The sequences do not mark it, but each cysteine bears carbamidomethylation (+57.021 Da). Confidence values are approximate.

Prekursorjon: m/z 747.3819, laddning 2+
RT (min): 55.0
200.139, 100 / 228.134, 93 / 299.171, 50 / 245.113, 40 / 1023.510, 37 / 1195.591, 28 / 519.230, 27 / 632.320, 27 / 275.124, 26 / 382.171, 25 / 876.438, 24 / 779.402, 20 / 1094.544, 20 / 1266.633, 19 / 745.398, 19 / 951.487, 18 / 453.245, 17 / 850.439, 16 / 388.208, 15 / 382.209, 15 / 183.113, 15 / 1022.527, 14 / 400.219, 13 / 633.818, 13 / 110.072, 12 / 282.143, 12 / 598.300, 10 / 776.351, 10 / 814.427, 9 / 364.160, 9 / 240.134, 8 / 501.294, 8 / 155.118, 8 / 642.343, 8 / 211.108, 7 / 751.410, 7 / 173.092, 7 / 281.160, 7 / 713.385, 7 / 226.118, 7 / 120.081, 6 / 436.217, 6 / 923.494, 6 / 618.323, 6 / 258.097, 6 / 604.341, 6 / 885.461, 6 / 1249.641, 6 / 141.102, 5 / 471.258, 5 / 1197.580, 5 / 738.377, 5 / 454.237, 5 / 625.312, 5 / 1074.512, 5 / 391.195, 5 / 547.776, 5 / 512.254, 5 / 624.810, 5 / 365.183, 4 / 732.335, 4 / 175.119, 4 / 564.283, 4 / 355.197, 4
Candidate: NLATAFMIIHHPE
Posterior probability: 99%
PTMs: none; Elemental formula: C68H104N18O18S; Calculated monoisotopic mass: 1492.7497 Da; Error: -0.3 ppm; Bonds covered: 10 of 12; Species: Homo sapiens
Marked peaks:
110.072: imm. H
120.081: imm. F
173.092: internal AT
200.139: a2
211.108: b2-NH3
228.134: b2
245.113: y2
275.124: internal HH
281.160: b3-H2O
282.143: b3-NH3
299.171: b3
364.160: y3-H2O
382.171: y3
382.209: b4-H2O
388.208: internal IHH
391.195: internal ATAF
400.219: b4
453.245: b5-H2O
471.258: b5
501.294: internal IIHH
512.254: y8²⁺
519.230: y4
547.776: y9²⁺
598.300: y10²⁺
618.323: b6
624.810: y11-H2O²⁺
625.312: y11-H2O²⁺ M+1
632.320: y5
633.818: y11²⁺
732.335: b7-NH3
738.377: parent-H2O²⁺
745.398: y6
876.438: y7
1023.510: y8
1094.544: y9
1195.591: y10
1249.641: b11
1266.633: y11

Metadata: The analysed material came from Homo sapiens. Peptides were fragmented with HCD.